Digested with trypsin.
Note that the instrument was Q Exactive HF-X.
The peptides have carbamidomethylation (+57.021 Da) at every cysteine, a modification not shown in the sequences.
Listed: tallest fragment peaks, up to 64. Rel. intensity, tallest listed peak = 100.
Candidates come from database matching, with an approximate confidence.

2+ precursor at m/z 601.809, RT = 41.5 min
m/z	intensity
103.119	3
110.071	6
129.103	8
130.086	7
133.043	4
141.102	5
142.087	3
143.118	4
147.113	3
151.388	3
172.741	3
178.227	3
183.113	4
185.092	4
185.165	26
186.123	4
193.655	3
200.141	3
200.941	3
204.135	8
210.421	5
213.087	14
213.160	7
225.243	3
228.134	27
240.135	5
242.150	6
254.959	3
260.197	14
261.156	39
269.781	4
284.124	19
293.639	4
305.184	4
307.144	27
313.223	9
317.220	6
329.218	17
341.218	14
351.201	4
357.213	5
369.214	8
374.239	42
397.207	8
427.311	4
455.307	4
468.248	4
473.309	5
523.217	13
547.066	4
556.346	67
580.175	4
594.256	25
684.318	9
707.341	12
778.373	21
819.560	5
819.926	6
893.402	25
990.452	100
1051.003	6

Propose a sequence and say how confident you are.
VLPDALATDCK (0.99)

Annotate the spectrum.
  129.103 y1-H2O
  130.086 y1-NH3
  133.043 immonium C(cam)
  147.113 y1
  185.165 a2
  213.160 b2
  284.124 PDA internal
  307.144 y2
  357.213 ALAT internal
  397.207 LPDA internal
  468.248 PDALA internal
  523.217 y4
  594.256 y5
  707.341 y6
  778.373 y7
  893.402 y8
  990.452 y9

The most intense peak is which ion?
It is y9 at m/z 990.452: the last 9 residues (PDALATDCK), charge 1+.

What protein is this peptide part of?
Uncharacterized protein (Q3LBA5), residues 67 to 77; the same sequence is also encoded elsewhere (other genes: 1).